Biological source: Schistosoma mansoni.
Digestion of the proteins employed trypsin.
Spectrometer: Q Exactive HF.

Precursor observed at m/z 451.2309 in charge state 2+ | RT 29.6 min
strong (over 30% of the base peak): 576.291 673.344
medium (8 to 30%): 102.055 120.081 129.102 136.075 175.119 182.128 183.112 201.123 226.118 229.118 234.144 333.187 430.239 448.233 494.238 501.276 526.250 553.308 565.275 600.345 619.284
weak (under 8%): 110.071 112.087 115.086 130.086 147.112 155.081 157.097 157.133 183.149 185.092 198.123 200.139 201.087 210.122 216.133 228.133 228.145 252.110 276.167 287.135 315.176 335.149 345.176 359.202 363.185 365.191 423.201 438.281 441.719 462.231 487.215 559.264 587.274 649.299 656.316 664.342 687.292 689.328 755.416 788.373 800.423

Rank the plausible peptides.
{"IDPQLC[+57.0215]R": 0.99}

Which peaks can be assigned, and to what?
673.344 = y5 | 576.291 = y4 | 448.233 = y3 | 175.119 = y1 | 201.123 = a2 | 229.118 = b2 | 656.316 = y5-NH3 | 559.264 = y4-NH3 | 112.087 = immonium R-NH3 | 788.373 = y6 | 335.149 = y2
Likely also present: ATNAEAEVAAM[+15.9949]TR [z=3] - 276.167 = y2 | 287.135 = b3 | 423.201 = y3 | 487.215 = b5 | 494.238 = y4 | 565.275 = y5 | 664.342 = y6 | 687.292 = b7